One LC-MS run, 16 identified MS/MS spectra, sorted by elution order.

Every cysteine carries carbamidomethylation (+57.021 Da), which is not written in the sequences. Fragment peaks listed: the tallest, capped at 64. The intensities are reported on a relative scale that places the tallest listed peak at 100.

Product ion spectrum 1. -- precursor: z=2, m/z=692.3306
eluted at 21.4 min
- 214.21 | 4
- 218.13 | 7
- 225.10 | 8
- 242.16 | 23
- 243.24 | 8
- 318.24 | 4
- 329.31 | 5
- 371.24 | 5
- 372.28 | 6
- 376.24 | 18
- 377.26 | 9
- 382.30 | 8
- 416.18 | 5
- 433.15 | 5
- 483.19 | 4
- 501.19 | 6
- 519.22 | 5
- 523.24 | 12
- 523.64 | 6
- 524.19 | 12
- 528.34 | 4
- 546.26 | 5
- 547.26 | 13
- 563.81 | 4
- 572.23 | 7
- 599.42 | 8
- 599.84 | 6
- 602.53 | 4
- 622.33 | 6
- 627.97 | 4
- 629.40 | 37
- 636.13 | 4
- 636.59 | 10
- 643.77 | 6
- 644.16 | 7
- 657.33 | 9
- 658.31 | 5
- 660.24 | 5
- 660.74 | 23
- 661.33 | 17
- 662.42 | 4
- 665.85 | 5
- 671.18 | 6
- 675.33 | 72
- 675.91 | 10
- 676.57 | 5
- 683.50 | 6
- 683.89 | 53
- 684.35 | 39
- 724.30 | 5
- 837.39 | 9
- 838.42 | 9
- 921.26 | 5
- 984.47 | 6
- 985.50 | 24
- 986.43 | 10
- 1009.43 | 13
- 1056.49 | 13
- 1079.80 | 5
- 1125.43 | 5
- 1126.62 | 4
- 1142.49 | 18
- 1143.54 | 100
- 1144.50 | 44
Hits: {"IQSAM(+15.99)NTVM(+15.99)GTAK": "very high"}
Explained peaks: y2 at 218.13 | y4 at 376.24 | y5 at 523.24 | y6 at 622.33 | y8 at 837.39 | y9 at 984.47 | y10++ at 528.34 | y11 at 1142.49 | b2 at 242.16 | b3 at 329.31 | b5 at 547.26 | b6 at 661.33 | y11-NH3 at 1125.43 | b2-NH3 at 225.10 | b4-H2O at 382.30 | a2 at 214.21 | a4 at 372.28 | a5 at 519.22 | parent-H2O++ at 683.50 | b6 M+1 at 662.42 | y11-NH3 M+1 at 1126.62

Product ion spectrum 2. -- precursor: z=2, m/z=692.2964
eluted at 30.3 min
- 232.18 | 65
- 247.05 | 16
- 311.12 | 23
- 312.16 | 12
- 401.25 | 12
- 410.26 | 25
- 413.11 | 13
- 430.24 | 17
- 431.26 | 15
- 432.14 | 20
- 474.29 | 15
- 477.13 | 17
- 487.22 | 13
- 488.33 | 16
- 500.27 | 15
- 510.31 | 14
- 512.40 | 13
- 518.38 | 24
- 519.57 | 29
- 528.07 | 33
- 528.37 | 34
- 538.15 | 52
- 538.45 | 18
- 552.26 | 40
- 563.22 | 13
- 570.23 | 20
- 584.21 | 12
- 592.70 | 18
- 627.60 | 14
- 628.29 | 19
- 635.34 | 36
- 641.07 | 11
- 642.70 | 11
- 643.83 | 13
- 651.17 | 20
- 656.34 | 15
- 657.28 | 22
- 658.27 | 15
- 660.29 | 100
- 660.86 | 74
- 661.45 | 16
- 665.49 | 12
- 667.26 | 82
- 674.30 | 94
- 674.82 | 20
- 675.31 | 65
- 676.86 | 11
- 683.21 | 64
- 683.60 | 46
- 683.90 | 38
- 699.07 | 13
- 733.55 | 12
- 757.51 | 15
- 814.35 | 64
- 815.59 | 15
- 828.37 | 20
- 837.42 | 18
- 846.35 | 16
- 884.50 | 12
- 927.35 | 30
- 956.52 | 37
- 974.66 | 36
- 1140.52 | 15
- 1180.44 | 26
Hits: {"M(+15.99)YVHEEM(+15.99)IDGK": "very high"}
Explained peaks: y4 at 432.14 | y7 at 837.42 | y8 at 974.66 | b2 at 311.12 | b3 at 410.26 | b9 at 1180.44 | parent-H2O++ at 683.21

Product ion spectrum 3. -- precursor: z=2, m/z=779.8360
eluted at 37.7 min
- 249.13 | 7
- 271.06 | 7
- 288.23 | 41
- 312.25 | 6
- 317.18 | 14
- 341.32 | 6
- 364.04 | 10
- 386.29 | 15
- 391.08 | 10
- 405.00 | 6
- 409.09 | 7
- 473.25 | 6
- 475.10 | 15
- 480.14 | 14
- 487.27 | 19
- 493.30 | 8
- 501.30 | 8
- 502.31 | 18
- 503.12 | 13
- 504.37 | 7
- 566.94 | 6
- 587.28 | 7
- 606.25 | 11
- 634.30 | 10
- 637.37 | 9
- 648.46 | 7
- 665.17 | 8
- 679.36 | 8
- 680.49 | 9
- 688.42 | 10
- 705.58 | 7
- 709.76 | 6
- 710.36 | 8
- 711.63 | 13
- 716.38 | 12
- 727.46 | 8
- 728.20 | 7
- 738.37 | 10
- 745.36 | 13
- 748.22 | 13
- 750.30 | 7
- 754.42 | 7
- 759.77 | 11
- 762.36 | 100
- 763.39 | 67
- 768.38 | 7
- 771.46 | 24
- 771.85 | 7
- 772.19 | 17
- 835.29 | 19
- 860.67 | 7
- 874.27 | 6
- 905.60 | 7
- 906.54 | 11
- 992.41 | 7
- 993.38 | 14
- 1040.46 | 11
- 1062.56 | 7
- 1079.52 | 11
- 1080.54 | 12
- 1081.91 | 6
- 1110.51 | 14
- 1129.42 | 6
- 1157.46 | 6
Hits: {"CTFASSAM(+15.99)GQANAAR": "high"}
Explained peaks: y3 at 317.18 | y5 at 502.31 | y9 at 905.60 | y10 at 992.41 | y11 at 1079.52 | b3 at 409.09 | b4 at 480.14 | y11-NH3 at 1062.56 | b3-H2O at 391.08 | b10-NH3 at 1040.46 | b11-H2O at 1110.51

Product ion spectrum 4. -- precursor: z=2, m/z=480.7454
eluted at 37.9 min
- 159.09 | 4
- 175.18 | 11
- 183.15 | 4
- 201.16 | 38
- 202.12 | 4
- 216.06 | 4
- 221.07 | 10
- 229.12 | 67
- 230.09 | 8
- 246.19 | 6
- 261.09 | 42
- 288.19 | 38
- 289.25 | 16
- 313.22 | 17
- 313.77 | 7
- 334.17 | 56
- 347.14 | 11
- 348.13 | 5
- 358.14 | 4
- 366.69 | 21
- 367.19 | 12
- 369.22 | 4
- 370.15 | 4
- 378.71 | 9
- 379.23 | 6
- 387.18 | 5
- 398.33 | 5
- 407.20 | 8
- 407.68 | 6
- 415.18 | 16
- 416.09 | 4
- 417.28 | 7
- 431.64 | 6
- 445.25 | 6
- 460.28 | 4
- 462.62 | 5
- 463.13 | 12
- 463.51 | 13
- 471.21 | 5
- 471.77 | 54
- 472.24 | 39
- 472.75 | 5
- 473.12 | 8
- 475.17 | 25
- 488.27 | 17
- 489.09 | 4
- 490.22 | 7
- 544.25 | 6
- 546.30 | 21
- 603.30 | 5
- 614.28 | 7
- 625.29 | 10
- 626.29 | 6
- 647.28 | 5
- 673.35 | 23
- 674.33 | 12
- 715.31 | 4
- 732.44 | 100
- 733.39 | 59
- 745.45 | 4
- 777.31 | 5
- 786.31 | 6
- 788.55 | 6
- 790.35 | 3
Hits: {"VEWAQTAR": "very high"}
Explained peaks: y1 at 175.18 | y2 at 246.19 | y3 at 347.14 | y4 at 475.17 | y5 at 546.30 | y6 at 732.44 | y6++ at 366.69 | b2 at 229.12 | b3 at 415.18 | b5 at 614.28 | b7 at 786.31 | a2 at 201.16 | a3 at 387.18 | parent-H2O++ at 471.77 | W immonium at 159.09 | b3 M+1 at 416.09 | y6 M+1 at 733.39

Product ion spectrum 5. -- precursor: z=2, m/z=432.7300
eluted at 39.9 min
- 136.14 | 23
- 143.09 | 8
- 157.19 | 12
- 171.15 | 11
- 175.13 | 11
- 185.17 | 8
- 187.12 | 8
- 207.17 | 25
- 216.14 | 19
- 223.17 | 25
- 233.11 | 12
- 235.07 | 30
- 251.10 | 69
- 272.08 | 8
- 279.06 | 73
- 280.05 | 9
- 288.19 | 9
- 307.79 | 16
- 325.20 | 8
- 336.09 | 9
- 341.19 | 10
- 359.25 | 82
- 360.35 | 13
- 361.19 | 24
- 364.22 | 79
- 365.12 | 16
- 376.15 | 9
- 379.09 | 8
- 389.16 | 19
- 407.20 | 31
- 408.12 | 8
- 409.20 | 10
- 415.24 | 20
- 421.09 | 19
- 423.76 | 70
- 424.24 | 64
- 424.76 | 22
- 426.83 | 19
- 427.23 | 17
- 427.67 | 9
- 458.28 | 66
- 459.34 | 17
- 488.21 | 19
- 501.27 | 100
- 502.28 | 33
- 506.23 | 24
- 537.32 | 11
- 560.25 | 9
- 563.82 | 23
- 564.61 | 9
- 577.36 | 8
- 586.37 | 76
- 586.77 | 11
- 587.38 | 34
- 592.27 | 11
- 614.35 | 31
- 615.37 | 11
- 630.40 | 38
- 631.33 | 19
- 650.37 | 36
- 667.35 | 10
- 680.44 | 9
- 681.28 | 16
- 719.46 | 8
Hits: {"YDGAVALR": "very high"}
Explained peaks: y1 at 175.13 | y2 at 288.19 | y3 at 359.25 | y4 at 458.28 | y6 at 586.37 | b2 at 279.06 | b3 at 336.09 | b4 at 407.20 | b5 at 506.23 | b6 at 577.36 | y3-H2O at 341.19 | b4-H2O at 389.16 | b5-H2O at 488.21 | a2 at 251.10 | a4 at 379.09 | parent-H2O++ at 423.76 | y3 M+1 at 360.35 | b4 M+1 at 408.12 | y4 M+1 at 459.34

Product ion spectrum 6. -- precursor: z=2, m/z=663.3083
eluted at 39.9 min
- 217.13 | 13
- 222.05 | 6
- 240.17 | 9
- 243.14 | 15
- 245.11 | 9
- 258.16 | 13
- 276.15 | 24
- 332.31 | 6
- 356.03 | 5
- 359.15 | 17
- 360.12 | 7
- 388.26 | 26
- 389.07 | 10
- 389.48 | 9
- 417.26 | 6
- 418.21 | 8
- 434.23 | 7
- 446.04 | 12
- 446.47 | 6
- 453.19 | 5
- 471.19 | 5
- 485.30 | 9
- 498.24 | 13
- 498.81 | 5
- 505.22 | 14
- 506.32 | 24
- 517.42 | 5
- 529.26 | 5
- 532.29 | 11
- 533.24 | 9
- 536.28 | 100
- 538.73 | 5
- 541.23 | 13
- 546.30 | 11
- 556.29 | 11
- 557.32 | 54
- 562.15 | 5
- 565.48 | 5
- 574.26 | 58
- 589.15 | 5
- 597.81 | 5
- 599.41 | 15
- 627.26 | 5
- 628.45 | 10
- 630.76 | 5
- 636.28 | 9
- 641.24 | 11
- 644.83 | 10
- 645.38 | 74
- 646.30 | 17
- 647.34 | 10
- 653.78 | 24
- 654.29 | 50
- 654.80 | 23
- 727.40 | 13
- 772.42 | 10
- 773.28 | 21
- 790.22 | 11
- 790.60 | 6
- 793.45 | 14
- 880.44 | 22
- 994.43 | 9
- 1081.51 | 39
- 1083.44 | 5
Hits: {"MLSNSQEPTYR": "very high"}
Explained peaks: y4 at 536.28 | y6 at 793.45 | y7 at 880.44 | y8 at 994.43 | y9 at 1081.51 | y9++ at 541.23 | y10++ at 597.81 | b2 at 245.11 | b3 at 332.31 | b7 at 790.22 | b7-H2O at 772.42 | b7-NH3 at 773.28 | a2 at 217.13 | a4 at 418.21 | a5 at 505.22 | parent-H2O++ at 654.29

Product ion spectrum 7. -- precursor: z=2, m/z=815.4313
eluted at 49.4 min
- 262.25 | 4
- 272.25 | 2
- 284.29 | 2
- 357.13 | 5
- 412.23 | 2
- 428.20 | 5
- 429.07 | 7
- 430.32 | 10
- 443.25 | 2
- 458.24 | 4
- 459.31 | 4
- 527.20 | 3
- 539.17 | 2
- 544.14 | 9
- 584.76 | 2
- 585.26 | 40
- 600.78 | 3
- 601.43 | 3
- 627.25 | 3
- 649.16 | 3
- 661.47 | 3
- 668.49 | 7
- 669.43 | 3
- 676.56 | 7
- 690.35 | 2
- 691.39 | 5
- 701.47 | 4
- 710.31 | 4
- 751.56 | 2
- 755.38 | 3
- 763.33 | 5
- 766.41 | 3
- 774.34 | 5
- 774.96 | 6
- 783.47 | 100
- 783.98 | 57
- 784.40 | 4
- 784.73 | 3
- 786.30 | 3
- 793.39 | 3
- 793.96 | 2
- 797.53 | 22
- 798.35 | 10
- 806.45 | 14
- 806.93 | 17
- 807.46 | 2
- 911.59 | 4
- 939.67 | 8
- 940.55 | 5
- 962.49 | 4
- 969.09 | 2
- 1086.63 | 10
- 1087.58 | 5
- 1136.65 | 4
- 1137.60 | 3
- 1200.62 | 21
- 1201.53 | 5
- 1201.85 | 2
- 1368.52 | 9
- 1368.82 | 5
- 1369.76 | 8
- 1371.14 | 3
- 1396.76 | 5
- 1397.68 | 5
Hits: {"RPITAESAIM(+15.99)NPVSK": "very high"}
Explained peaks: y4 at 430.32 | y6 at 691.39 | y9 at 962.49 | b6 at 668.49 | b7 at 755.38 | b9 at 939.67 | b10 at 1086.63 | b11 at 1200.62 | b13 at 1396.76 | y4-H2O at 412.23 | a9 at 911.59 | a13 at 1368.82 | parent-H2O++ at 806.45 | b6 M+1 at 669.43 | b9 M+1 at 940.55 | b10 M+1 at 1087.58 | b11 M+1 at 1201.53 | b13 M+1 at 1397.68

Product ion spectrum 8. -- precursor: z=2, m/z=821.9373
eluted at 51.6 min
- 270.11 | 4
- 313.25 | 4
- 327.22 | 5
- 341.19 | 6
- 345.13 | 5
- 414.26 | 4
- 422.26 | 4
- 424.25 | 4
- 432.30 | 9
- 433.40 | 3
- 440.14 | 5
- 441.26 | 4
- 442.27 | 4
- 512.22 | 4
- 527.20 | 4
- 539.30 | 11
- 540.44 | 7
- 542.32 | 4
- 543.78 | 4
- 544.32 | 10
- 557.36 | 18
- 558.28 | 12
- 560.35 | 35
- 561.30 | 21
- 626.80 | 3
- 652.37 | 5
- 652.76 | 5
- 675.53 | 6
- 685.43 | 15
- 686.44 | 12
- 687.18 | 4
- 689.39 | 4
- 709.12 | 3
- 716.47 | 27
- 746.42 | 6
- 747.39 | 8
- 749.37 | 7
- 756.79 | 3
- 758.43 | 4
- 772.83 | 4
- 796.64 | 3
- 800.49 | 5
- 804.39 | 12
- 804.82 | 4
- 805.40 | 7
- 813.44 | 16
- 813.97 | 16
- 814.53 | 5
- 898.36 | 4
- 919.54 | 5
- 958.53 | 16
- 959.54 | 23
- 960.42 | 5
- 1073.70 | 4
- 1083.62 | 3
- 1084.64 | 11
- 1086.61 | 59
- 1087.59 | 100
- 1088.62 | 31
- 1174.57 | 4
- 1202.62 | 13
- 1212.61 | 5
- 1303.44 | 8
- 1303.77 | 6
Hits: {"VLGATDPATAADGSLRK": "very high"}
Explained peaks: y5 at 560.35 | y6 at 675.53 | y7 at 746.42 | y11 at 1086.61 | y11++ at 543.78 | b3 at 270.11 | b4 at 341.19 | b6 at 557.36 | b12 at 1083.62 | y5-H2O at 542.32 | y8-NH3 at 800.49 | b5-H2O at 424.25 | b6-H2O at 539.30 | a4 at 313.25 | a5 at 414.26

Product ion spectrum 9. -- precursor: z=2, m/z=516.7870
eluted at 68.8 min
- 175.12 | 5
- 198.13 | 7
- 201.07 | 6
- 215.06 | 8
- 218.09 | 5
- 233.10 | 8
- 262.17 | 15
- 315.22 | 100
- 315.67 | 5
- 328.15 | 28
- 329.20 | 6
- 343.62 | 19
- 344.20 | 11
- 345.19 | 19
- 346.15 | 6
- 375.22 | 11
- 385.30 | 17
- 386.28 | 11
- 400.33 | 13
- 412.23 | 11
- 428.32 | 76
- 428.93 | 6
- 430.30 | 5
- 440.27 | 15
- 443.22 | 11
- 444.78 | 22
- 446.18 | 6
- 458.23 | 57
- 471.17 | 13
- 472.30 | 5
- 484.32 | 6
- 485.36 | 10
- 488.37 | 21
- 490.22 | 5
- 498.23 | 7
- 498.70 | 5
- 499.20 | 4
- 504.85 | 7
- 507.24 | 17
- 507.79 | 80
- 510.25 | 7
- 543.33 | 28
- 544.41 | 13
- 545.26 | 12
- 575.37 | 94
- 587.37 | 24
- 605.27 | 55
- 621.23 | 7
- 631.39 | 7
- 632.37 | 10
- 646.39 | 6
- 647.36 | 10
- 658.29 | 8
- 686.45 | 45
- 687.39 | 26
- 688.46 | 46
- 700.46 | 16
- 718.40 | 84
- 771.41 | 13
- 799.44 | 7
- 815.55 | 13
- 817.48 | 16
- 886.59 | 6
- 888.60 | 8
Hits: {"GSAELFLPAK": "very high"}
Explained peaks: y2 at 218.09 | y3 at 315.22 | y4 at 428.32 | y5 at 575.37 | y6 at 688.46 | y7 at 817.48 | y8 at 888.60 | y8++ at 444.78 | y9++ at 488.37 | b4 at 345.19 | b5 at 458.23 | b6 at 605.27 | b7 at 718.40 | b8 at 815.55 | b9 at 886.59 | y2-NH3 at 201.07 | y7-H2O at 799.44 | b3-H2O at 198.13 | b5-H2O at 440.27 | b6-H2O at 587.37 | b7-H2O at 700.46 | a5 at 430.30 | parent-H2O++ at 507.79

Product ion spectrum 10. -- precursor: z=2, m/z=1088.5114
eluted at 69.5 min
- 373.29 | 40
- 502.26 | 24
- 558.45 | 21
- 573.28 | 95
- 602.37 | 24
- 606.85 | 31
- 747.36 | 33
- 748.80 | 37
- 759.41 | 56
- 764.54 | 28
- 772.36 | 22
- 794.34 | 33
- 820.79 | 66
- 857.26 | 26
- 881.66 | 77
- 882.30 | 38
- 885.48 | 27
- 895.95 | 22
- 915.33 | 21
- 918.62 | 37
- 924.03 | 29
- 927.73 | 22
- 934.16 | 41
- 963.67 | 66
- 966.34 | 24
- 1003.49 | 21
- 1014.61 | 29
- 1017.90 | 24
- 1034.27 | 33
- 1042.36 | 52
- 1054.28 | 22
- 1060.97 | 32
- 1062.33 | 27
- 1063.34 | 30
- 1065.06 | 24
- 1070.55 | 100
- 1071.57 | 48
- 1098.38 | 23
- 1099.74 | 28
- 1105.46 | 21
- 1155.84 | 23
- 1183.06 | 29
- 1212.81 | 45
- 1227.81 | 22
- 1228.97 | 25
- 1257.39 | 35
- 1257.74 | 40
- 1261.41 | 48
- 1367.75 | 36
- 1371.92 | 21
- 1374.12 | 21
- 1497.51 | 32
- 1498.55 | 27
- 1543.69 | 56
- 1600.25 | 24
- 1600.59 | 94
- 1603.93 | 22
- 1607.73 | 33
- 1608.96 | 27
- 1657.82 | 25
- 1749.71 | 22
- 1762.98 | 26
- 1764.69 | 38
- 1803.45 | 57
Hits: {"FITTIGGGGDGGEGGGGGGVAETPR": "high", "FITTIGGGGDGEGGGGGGGVAETPR": "very low"}
The order of two neighbouring residues is in doubt.
Explained peaks for the first candidate: y3 at 373.29 | y4 at 502.26 | y5 at 573.28 | y12 at 1014.61 | y15 at 1257.74 | y19 at 1543.69 | y19++ at 772.36 | y20 at 1600.59 | y21++ at 857.26 | b8 at 747.36 | b20 at 1603.93 | b5-H2O at 558.45

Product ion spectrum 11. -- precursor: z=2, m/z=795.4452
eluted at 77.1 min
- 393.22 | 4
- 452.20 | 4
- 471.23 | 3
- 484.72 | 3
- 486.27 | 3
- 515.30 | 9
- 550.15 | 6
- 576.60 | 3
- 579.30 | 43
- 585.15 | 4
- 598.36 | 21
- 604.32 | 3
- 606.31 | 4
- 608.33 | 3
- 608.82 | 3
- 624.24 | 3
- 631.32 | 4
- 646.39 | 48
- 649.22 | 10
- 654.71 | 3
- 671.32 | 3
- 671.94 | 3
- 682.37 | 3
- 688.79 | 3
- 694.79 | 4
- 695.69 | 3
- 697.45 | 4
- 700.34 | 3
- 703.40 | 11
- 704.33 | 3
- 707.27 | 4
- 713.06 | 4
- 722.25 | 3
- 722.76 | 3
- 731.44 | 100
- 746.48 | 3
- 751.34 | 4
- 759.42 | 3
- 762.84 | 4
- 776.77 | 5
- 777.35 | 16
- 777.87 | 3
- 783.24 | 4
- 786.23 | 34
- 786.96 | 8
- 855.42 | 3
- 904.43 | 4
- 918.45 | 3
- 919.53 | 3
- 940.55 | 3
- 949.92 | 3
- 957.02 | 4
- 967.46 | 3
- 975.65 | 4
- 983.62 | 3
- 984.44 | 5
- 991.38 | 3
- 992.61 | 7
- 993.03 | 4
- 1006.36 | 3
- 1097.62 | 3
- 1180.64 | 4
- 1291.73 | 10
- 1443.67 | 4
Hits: {"ALNPPIESAVPSPVAK": "very high"}
Explained peaks: y6 at 598.36 | y7 at 697.45 | y9 at 855.42 | y10 at 984.44 | y11 at 1097.62 | y13 at 1291.73 | y13++ at 646.39 | y14++ at 703.40 | b6 at 606.31 | b10 at 992.61 | b15 at 1443.67 | y10-NH3 at 967.46 | b10-NH3 at 975.65 | parent-H2O++ at 786.23

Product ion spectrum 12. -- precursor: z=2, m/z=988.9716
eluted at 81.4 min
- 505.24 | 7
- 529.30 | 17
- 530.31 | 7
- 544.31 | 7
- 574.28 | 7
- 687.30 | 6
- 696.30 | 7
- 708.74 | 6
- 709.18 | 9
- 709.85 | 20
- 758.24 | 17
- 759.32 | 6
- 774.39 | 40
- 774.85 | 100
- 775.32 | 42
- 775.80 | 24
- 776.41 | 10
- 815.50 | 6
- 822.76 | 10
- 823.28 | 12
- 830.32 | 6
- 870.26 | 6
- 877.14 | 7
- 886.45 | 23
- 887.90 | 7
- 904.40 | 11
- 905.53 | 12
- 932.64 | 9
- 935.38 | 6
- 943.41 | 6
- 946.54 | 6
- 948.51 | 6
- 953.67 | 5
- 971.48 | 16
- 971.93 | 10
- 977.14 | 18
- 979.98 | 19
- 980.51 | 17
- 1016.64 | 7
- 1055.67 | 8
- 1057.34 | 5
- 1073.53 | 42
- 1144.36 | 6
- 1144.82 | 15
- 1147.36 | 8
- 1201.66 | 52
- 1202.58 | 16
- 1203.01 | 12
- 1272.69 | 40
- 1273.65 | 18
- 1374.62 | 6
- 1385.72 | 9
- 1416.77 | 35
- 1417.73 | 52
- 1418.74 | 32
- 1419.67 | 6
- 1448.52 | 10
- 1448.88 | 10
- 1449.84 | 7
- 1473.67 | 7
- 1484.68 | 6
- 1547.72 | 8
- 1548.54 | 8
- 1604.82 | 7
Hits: {"GGAFGDSLAGAGGENTFLHAK": "high"}
Explained peaks: y7 at 830.32 | y9 at 1016.64 | y10 at 1073.53 | y11 at 1144.82 | y12 at 1201.66 | y13 at 1272.69 | y14 at 1385.72 | y17++ at 823.28 | b6 at 505.24 | b11 at 904.40 | b14 at 1147.36 | y10-H2O at 1055.67 | b7-H2O at 574.28 | b8-H2O at 687.30 | b9-H2O at 758.24 | b10-H2O at 815.50 | b11-H2O at 886.45 | b12-H2O at 943.41 | b18-H2O at 1604.82 | parent-H2O++ at 979.98 | b9-H2O M+1 at 759.32 | y12 M+1 at 1202.58 | y13 M+1 at 1273.65

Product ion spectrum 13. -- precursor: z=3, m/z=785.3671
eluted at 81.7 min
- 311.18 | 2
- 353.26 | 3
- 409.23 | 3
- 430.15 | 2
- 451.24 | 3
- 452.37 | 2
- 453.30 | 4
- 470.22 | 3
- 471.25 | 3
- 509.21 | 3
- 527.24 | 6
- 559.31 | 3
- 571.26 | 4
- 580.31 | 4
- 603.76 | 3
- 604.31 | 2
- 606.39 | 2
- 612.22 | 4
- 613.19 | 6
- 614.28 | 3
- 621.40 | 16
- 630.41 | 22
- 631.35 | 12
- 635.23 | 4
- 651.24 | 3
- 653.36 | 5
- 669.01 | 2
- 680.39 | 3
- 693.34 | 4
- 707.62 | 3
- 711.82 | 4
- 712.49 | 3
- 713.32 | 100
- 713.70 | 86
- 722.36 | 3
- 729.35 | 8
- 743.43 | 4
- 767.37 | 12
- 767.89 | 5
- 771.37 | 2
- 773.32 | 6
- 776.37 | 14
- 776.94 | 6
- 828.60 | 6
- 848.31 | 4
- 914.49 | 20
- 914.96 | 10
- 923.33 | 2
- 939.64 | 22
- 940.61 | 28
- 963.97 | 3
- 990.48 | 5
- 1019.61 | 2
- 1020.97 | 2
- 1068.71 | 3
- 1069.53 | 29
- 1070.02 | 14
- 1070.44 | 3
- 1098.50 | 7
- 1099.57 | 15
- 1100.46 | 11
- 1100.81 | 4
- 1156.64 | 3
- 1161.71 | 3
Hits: {"SEPNVGDNGVHASASPFEALAER": "high"}
Explained peaks: y5 at 559.31 | y9 at 1019.61 | y13++ at 693.34 | y15++ at 771.37 | y16++ at 828.60 | y19++ at 963.97 | y20++ at 1020.97 | y21++ at 1069.53 | y21+++ at 713.32 | b5 at 527.24 | b15++ at 711.82 | b20++ at 990.48 | y18++ or y8-H2O at 914.49

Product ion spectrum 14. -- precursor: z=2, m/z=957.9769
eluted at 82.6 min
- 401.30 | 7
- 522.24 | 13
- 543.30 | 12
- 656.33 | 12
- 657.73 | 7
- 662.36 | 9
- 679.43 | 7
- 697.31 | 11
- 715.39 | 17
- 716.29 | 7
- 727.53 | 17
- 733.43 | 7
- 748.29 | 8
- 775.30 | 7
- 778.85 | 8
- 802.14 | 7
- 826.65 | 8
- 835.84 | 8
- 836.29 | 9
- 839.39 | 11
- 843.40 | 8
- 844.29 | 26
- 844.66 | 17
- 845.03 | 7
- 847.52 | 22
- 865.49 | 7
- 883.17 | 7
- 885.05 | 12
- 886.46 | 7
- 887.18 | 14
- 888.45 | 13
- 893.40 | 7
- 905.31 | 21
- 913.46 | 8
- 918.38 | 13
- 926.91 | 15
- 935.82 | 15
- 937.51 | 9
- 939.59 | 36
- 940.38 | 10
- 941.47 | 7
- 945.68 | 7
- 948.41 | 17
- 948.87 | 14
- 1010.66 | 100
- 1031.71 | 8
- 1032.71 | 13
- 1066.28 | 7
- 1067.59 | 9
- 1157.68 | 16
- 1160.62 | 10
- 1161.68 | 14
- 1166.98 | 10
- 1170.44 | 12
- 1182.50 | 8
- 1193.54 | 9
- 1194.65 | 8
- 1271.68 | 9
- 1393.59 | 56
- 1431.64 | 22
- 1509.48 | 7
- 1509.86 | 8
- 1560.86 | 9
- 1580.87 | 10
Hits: {"LLQECNFPSVAIHAGMK": "very high"}
Explained peaks: y5 at 543.30 | y6 at 656.33 | y7 at 727.53 | y8 at 826.65 | y9 at 913.46 | y10 at 1010.66 | y11 at 1157.68 | y12 at 1271.68 | y13 at 1431.64 | y14 at 1560.86 | y15++ at 845.03 | b7 at 905.31 | b13 at 1509.86 | b14 at 1580.87 | b16++ at 885.05 | b7-NH3 at 888.45 | b10-H2O at 1170.44 | a10 at 1160.62 | parent-H2O++ at 948.87

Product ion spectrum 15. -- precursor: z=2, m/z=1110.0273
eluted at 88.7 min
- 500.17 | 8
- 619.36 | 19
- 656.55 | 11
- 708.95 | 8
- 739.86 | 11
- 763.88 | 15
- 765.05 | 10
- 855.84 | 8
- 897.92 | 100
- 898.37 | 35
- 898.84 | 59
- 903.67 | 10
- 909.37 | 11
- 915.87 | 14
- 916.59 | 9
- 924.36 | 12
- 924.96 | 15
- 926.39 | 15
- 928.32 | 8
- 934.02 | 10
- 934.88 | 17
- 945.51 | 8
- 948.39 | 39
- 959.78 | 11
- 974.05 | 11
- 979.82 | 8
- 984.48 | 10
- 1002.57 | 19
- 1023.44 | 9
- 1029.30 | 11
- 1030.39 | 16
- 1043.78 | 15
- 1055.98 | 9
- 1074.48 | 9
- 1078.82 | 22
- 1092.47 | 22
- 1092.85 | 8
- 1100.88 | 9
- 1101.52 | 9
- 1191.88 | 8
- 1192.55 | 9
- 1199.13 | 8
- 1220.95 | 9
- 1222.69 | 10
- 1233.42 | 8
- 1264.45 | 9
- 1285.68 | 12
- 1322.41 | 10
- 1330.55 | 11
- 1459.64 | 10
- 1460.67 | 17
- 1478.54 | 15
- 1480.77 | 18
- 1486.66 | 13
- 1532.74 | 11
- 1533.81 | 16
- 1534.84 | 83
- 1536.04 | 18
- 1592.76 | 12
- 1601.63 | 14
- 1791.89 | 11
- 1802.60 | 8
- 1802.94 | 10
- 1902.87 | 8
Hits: {"SKPDLSVSNVEESLDGNLCR": "high"}
Explained peaks: y5 at 619.36 | y10 at 1192.55 | y16 at 1791.89 | y18++ at 1002.57 | b9 at 928.32 | b12 at 1285.68 | parent-H2O++ at 1100.88

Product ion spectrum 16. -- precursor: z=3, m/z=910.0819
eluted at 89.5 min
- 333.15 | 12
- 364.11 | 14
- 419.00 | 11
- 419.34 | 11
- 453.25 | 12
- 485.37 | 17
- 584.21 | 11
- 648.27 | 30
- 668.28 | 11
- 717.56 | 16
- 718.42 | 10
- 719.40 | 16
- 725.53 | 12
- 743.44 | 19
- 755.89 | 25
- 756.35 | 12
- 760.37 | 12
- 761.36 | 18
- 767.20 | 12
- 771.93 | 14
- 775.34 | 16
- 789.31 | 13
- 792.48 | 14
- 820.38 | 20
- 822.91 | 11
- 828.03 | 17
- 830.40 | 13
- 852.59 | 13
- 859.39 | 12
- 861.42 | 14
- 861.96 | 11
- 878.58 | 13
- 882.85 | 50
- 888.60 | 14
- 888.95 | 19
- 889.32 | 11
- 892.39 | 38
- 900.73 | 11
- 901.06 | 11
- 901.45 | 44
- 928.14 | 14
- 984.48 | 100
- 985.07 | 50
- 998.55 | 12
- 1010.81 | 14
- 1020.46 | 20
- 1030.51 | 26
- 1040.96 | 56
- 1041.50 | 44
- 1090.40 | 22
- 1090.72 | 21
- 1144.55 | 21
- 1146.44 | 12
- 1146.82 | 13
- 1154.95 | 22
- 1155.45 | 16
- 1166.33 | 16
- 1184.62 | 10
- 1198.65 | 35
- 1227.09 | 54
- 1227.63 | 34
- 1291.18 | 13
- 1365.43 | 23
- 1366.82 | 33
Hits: {"M(+15.99)GAGSEVLPDETVISDVM(+15.99)GDRFENK": "high"}
Explained peaks: y15++ at 878.58 | y17++ at 984.48 | y18++ at 1040.96 | y19++ at 1090.40 | y20++ at 1154.95 | y21++ at 1198.65 | y22++ at 1227.09 | y24++ at 1291.18 | b4 at 333.15 | b7 at 648.27 | b8 at 761.36 | b17++ at 859.39

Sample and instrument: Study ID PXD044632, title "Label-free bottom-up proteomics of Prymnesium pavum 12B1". Organism(s): Prymnesium parvum. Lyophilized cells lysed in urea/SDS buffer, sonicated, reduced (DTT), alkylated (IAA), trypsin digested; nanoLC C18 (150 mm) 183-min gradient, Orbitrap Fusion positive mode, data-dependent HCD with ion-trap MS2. Sample details: strain: 12B1; material: lyophilized cell pellet; extract: tryptic peptides (urea/SDS lysate). Proteins were cut into peptides with trypsin. Spectra were acquired by CID fragmentation; the instrument was Orbitrap Fusion. MS2 resolution: low (0.5 m/z tolerance).